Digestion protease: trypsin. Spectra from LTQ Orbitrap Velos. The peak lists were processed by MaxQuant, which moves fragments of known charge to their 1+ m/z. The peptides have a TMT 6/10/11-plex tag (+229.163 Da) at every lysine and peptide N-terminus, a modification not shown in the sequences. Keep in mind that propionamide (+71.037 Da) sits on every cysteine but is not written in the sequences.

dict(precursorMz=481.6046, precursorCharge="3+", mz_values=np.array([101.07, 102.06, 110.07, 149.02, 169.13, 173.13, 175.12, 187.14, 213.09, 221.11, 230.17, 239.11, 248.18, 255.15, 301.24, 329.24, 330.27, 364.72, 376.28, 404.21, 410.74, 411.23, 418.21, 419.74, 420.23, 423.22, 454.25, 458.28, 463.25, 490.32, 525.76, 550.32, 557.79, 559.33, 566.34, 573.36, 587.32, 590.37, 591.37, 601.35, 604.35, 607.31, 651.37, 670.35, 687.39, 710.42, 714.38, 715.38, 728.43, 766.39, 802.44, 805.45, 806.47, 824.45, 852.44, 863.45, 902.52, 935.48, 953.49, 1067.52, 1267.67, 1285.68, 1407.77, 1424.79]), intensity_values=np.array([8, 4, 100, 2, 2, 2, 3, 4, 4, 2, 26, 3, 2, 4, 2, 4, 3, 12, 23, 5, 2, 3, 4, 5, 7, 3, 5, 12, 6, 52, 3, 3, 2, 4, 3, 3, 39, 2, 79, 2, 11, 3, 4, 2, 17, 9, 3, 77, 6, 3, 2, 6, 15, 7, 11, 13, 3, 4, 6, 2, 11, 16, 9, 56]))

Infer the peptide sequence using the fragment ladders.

The neutral mass is 1441.792 Da for the 3+ precursor at m/z 481.6046.

y-ion ladder, read starting at the C-terminus, from H2O plus a proton (19.018):
y1 376.28: +357.26 = K(+229.16)
y2 490.32: +114.04 = N
y3 591.37: +101.05 = T
y4 728.43: +137.06 = H
Whole peptide (MH+) minus the last y ion: 714.37 = a gap, not read here

The b series is read from the N-terminus and starts from a proton (1.007):
b1 329.24: +328.23 = V with the terminal +229.16
b2 458.28: +129.04 = E
b3 587.32: +129.04 = E
b4 715.38: +128.06 = Q
b5 852.44: +137.06 = H
b6 953.49: +101.05 = T
MH+ less water exceeds the last b ion by 471.30, corresponding to tentatively K(+229.16) + N, order unknown

The assignment is VEEQHTNK, and calculation gives its mass as 1441.793 Da.

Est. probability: 99%
Assignments:
| m/z | ion |
|---|---|
| 376.28 | y1 +K |
| 490.32 | y2 +N |
| 591.37 | y3 +T |
| 728.43 | y4 +H |
| 364.72 | y4++ |
| 557.79 | y7++ +EEQ |
| 329.24 | b1 +V |
| 458.28 | b2 +E |
| 587.32 | b3 +E |
| 715.38 | b4 +Q |
| 852.44 | b5 +H |
| 953.49 | b6 +T |
| 573.36 | y3-H2O |
| 710.42 | y4-H2O |
| 419.74 | y5-H2O++ |
| 420.23 | y5-NH3++ |
| 418.21 | b5-NH3++ |
| 935.48 | b6-H2O |
| 525.76 | b7-NH3++ |
| 301.24 | a1 |
| 559.33 | a3 |
| 687.39 | a4 |
| 824.45 | a5 |
| 239.11 | internal HT |
| 101.07 | imm. Q |
| 102.06 | imm. E |
| 110.07 | imm. H |
| 230.17 | intact tag |